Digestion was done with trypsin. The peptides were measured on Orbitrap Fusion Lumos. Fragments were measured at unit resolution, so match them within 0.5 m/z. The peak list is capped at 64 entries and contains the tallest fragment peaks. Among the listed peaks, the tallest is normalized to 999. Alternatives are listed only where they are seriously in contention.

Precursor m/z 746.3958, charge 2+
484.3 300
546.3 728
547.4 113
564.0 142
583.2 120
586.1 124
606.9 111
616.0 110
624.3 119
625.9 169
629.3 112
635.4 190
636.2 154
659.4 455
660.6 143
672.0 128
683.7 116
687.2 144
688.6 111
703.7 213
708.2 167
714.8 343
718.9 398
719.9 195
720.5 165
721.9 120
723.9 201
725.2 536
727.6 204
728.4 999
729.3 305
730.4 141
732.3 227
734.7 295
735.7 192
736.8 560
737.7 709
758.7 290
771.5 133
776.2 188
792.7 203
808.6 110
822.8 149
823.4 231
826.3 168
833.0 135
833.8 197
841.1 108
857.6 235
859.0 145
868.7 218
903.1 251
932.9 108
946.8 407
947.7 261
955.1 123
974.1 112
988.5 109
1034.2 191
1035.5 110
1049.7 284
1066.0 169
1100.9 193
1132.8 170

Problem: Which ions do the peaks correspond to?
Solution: 659.4 = y5, 758.7 = y6, 857.6 = y7, 1100.9 = y10, 635.4 = b6, 734.7 = b7, 946.8 = b9, 1132.8 = b10, 546.3 = y4 or b5-H2O, 737.7 = p-H2O^2, 947.7 = b9 iso1

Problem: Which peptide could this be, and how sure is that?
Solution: YDIGDAVVLWVNK [99%]

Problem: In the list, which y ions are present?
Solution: y5, y6, y7 and y10.